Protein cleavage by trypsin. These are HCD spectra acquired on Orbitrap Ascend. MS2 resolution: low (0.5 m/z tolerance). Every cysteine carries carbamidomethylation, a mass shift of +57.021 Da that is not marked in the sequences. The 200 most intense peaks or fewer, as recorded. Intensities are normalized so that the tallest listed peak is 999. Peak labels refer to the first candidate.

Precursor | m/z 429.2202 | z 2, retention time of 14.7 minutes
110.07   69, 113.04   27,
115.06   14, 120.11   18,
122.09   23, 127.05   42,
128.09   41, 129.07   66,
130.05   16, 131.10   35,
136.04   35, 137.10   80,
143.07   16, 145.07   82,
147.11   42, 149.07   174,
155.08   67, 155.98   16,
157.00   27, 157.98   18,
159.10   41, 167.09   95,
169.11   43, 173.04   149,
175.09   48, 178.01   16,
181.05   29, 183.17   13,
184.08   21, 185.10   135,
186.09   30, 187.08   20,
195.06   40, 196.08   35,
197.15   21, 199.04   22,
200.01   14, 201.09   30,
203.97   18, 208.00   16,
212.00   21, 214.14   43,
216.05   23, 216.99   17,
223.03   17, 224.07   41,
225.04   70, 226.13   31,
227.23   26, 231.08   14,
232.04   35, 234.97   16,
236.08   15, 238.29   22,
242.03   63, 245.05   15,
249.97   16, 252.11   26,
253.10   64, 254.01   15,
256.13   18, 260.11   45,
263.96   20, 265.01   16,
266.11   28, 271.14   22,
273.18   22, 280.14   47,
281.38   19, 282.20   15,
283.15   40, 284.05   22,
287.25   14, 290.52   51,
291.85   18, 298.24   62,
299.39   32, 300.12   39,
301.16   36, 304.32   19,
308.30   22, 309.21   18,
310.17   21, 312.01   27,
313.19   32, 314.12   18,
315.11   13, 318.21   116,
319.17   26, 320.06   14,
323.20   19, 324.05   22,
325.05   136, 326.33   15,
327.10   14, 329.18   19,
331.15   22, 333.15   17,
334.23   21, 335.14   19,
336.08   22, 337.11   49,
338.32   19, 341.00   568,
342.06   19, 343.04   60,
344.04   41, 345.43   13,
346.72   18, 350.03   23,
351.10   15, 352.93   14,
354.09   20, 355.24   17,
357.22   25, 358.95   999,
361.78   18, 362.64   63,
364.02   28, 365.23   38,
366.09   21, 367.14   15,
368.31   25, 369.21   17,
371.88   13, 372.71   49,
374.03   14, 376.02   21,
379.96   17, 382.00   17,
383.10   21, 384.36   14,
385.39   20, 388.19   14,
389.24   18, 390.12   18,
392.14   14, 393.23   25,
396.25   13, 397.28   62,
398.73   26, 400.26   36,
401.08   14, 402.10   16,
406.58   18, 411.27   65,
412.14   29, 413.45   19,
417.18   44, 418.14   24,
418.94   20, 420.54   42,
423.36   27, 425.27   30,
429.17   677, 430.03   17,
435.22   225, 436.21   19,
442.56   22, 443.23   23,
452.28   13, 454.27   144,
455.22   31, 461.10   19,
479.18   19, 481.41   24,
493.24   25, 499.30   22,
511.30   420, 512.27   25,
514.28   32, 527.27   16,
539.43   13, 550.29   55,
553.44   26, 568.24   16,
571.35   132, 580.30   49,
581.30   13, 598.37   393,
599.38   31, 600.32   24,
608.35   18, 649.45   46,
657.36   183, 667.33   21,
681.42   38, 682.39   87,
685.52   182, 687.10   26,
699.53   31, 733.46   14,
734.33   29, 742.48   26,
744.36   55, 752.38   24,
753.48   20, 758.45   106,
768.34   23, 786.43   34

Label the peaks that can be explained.
y1 185.10
y2 298.24
y3 397.28
y4 454.27
y5 511.30
y6 598.37
y7 685.52
b2 173.04
b3 260.11
y1-H2O 167.09
y6-H2O 580.30
y7-H2O 667.33
b2-H2O 155.08
b3-H2O 242.03
a2 145.07
a3 232.04
y4 13C 455.22
y5 13C 512.27
y6-H2O 13C 581.30
y6 13C 599.38

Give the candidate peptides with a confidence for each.
DGSSGGVIR[Label:13C(6)15N(4)]
ID confidence: 0.99
Lower-ranked matches: none in contention